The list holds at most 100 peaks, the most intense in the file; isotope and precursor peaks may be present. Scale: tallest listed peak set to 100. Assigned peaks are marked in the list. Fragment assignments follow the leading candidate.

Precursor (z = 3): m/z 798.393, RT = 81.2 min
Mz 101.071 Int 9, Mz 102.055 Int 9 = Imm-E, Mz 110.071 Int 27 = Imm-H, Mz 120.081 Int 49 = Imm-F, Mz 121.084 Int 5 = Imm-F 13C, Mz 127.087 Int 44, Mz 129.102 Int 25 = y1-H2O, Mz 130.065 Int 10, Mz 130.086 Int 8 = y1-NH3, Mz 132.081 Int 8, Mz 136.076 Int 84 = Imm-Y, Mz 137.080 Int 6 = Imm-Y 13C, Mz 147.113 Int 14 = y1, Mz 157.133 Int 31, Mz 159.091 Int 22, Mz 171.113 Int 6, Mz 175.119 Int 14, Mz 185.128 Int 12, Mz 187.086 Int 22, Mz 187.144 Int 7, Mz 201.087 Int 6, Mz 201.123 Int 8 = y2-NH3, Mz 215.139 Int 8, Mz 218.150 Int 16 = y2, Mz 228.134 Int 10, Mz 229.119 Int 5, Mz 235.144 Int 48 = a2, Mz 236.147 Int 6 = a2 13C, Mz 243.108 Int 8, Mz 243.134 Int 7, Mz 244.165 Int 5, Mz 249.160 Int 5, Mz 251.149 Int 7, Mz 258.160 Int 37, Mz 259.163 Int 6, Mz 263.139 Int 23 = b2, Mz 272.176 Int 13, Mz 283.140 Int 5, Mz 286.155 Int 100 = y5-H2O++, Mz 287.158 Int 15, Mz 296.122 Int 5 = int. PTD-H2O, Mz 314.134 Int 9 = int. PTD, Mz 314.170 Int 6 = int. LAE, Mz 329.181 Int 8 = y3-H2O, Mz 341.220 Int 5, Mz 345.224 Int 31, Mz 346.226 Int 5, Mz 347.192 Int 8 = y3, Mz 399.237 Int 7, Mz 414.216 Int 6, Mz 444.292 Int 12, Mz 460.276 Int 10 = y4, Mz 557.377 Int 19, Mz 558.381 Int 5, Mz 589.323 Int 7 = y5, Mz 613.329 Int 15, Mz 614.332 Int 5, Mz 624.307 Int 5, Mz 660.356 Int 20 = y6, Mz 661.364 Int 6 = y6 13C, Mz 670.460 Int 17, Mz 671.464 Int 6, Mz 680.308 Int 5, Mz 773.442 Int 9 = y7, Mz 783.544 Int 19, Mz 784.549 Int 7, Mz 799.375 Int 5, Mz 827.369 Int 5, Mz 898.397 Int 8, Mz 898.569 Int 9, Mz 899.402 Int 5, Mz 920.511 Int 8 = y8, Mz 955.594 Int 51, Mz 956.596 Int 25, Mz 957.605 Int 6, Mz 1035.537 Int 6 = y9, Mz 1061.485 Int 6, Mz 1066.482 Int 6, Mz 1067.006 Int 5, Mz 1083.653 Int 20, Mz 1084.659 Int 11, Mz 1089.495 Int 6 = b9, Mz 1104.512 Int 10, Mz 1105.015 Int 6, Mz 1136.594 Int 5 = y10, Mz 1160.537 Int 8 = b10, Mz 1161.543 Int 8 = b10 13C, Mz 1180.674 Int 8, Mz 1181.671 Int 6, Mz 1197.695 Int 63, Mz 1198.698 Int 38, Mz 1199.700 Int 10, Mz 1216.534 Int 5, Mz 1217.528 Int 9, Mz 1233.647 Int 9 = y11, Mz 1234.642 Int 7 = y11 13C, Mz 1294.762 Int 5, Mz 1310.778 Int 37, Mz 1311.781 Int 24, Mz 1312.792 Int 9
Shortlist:
1. VYLENEHGFAPTDFLAEIEAK	secure, 99%
Elemental formula: C110H161N25O35
Monoisotopic mass: 2392.1587 Da
Intensity explained: 39%
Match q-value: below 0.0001
Protein: Leucine-rich PPR motif-containing protein, mitochondrial (bsf, Q9VJ86)
Position in protein: 149-169
Residues the ladder does not order: V1-Y2, L3-F9

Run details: Source species: Drosophila melanogaster. The peptides come from proteins digested with trypsin. Peptides were fragmented with HCD and the spectra were recorded on Q Exactive.